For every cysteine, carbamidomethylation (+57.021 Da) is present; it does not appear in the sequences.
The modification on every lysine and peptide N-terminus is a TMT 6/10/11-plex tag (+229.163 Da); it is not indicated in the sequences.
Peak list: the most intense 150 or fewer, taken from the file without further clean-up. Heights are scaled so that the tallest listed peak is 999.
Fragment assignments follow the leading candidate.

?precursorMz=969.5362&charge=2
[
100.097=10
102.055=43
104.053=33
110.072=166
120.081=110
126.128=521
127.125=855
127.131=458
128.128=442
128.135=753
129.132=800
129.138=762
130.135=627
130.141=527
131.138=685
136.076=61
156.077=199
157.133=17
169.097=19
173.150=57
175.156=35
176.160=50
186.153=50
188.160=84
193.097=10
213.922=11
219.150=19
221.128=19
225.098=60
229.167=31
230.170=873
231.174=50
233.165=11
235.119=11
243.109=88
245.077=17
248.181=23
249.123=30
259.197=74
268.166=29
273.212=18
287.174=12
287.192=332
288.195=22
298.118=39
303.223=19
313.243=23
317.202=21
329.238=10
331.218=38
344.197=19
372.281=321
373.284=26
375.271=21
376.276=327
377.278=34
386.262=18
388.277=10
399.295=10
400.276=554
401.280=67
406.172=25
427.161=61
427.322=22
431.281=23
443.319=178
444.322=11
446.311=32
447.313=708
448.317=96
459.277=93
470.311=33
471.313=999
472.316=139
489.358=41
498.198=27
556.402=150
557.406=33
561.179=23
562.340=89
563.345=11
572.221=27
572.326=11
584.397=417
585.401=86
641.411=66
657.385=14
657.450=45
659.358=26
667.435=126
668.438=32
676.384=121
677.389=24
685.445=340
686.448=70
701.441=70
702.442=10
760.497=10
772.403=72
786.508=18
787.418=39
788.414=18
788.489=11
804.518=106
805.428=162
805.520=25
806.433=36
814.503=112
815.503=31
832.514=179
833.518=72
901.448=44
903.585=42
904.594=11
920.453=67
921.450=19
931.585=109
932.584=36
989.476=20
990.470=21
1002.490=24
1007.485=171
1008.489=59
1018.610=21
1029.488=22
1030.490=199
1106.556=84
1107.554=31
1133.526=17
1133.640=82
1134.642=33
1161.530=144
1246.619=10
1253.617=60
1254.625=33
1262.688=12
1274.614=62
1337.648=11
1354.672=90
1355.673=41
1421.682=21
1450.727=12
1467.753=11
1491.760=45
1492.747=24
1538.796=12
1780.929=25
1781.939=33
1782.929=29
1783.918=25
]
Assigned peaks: 376.28: y1 +K; 447.31: y2 +A; 562.34: y3 +D; 676.38: y4 +N; 805.43: y5 +E; 920.45: y6 +D; 1007.49: y7 +S; 1106.56: y8 +V; 1253.62: y9 +F; 1354.67: y10 +T; 1467.75: y11 +I; 1538.80: y12 +A; 287.19: b1 +G; 400.28: b2 +L; 471.31: b3 +A; 584.40: b4 +I; 685.45: b5 +T; 832.51: b6 +F; 931.59: b7 +V; 1018.61: b8 +S; 1133.64: b9 +D; 1262.69: b10 +E; 1491.76: b12 +ND; 659.36: y4-NH3; 787.42: y5-H2O; 989.48: y7-H2O; 1337.65: y10-NH3; 1450.73: y11-NH3; 667.44: b5-H2O; 814.50: b6-H2O; 259.20: a1; 372.28: a2; 443.32: a3; 556.40: a4; 657.45: a5; 804.52: a6; 903.59: a7; 221.13: internal TF-CO; 245.08: internal DE; 249.12: internal TF; 102.06: Imm-E; 120.08: Imm-F; 230.17: tag ion; 126.13: tag reporter; 127.13: tag reporter; 127.13: tag reporter; 128.13: tag reporter; 128.14: tag reporter; 129.13: tag reporter; 129.14: tag reporter; 130.14: tag reporter; 130.14: tag reporter; 131.14: tag reporter; 231.17: tag ion M+1; 288.20: b1 M+1; 373.28: a2 M+1; 377.28: y1 M+1; 401.28: b2 M+1; 444.32: a3 M+1; 448.32: y2 M+1; 472.32: b3 M+1; 557.41: a4 M+1; 563.35: y3 M+1; 585.40: b4 M+1; 668.44: b5-H2O M+1; 677.39: y4 M+1; 686.45: b5 M+1; 788.41: y5-H2O M+1; 805.52: a6 M+1; 806.43: y5 M+1; 815.50: b6-H2O M+1; 833.52: b6 M+1; 904.59: a7 M+1; 921.45: y6 M+1; 932.58: b7 M+1; 1008.49: y7 M+1; 1107.55: y8 M+1; 1134.64: b9 M+1; 1254.63: y9 M+1; 1355.67: y10 M+1
Peptide: GLAITFVSDENDAK
ID confidence: secure
Modified residues: only the fixed ones
Calculated mass: 1937.0512 Da
Precursor error: +3.5 ppm
Bonds covered: 13 of 13
Protein: Spliceosome RNA helicase Ddx39b (Ddx39b, Q9Z1N5)
Residues: 385-398
Species: Mus musculus
Observed mass: 1937.058 Da

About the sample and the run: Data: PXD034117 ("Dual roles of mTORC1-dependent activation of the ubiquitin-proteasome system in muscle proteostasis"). The analysed material came from Mus musculus. Conditions of this sample: material: skeletal muscle. Enzyme: trypsin. Acquisition was done on Q Exactive HF.